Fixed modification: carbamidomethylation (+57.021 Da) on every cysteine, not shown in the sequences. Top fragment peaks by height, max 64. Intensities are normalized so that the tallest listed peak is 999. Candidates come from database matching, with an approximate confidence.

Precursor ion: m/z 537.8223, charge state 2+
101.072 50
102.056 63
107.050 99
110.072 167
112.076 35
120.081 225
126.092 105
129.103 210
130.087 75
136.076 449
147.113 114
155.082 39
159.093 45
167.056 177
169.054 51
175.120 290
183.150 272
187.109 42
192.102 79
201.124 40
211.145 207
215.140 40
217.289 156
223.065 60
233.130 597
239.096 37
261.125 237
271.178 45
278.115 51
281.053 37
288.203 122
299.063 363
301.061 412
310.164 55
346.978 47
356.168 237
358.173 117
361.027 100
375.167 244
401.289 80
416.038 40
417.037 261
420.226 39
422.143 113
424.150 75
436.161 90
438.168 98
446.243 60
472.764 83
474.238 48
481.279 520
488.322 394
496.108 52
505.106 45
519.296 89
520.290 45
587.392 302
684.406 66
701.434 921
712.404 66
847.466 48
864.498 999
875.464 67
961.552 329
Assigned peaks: y7 at 864.498, y6 at 701.434, int. PY-CO at 233.130, y8²⁺ at 481.279, immonium Y at 136.076, y4 at 488.322, y8 at 961.552, y5 at 587.392, y1 at 175.120, a2 at 183.150, int. PYN at 375.167, int. PY at 261.125, b2 at 211.145, y2 at 288.203, y8-NH3²⁺ at 472.764, y3 at 401.289, y6-NH3 at 684.406, int. YN at 278.115, int. PYNV at 474.238, y7-NH3 at 847.466, y2-NH3 at 271.178, int. VS at 187.109, int. SL at 201.124
Peptide matches:
  LPYNVSLIR | 0.99
Explained intensity: 60%
Residues whose order the peaks leave open: none

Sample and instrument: Species: Zea mays. The peptides result from digestion with trypsin. The fragmentation method was HCD, and the measurements were made on Q Exactive Plus.